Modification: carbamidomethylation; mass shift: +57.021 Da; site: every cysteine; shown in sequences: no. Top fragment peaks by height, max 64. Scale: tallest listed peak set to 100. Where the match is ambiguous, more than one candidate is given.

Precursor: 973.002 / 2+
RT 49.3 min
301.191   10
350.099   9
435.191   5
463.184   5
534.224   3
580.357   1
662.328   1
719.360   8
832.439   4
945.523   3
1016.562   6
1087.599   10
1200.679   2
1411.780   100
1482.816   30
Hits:
- M(+15.99)SDIAPNLAALIGEMVGAR (very strong)
Modified residues: oxidation on M1
Calculated monoisotopic mass: 1943.9809 Da
Backbone bonds with an ion: 10 of 18
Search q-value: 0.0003
Residues the ladder does not order: M1-D3, P6-N7, E14-R19
Peak identities: y6 = 662.328, y7 = 719.360, y8 = 832.439, y9 = 945.523, y10 = 1016.562, y11 = 1087.599, y12 = 1200.679, y14 = 1411.780, y15 = 1482.816, b3 = 350.099, b4 = 463.184, b5 = 534.224, a4 = 435.191

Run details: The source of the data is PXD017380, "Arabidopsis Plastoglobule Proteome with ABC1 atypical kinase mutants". The sample was prepared from Arabidopsis thaliana. Conditions of this sample: strain: Col-0; time: 2.5 weeks growth; medium: soil, 16 hour photoperiod. The proteins underwent trypsin digestion. Measurements were performed with Q Exactive as the instrument.